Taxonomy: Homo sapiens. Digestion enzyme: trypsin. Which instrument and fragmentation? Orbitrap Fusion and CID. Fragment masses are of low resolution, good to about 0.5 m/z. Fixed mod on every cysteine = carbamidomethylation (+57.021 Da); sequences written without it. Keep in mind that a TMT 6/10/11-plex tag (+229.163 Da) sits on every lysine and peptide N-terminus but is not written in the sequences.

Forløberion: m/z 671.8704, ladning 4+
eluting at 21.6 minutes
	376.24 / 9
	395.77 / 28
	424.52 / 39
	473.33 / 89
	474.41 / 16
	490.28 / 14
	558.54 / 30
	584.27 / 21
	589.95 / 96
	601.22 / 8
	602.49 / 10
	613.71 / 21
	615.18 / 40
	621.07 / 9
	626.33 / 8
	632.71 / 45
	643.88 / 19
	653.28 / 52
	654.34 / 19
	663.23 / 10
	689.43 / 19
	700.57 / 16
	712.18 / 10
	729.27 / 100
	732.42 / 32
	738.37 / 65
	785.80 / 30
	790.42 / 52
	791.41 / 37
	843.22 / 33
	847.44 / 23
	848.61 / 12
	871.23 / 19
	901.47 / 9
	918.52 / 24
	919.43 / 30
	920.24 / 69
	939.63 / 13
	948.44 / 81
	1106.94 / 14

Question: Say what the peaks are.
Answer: y1 +K = 376.24; y2 +P = 473.33; y3 +E = 602.49; y4 +S = 689.43; y6 +QT = 918.52; y10^2+ = 700.57; y11^2+ +G = 729.27; y12^2+ +L = 785.80; y14^2+ +GN = 871.23; y15^2+ +P = 919.43; y18^3+ +YHG = 732.42; b2 +LF = 490.28; b3 +Y = 653.28; b5 +HG = 847.44; b5^2+ = 424.52; b8^2+ +PGN = 558.54; b14^3+ = 589.95; b18^2+ = 1106.94; b18^3+ = 738.37; y6-17 = 901.47; b4^2+ or y5^2+ = 395.77; y16^3+ or b15^3+ = 632.71; y5 or b4 = 790.42; y16^2+ or b15^2+ = 948.44; y2 iso1 = 474.41; b3 iso1 = 654.34; b5 iso1 = 848.61

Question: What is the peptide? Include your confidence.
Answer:
1. LFYHGPGNLGIRPDQTSEPK [0.99]

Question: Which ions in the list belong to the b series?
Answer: b2, b3, b5, b8, b14 and b18.

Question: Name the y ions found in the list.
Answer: y1, y2, y3, y4, y6, y10, y11, y12, y14, y15 and y18.

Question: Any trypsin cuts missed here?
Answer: Missed sites: 0.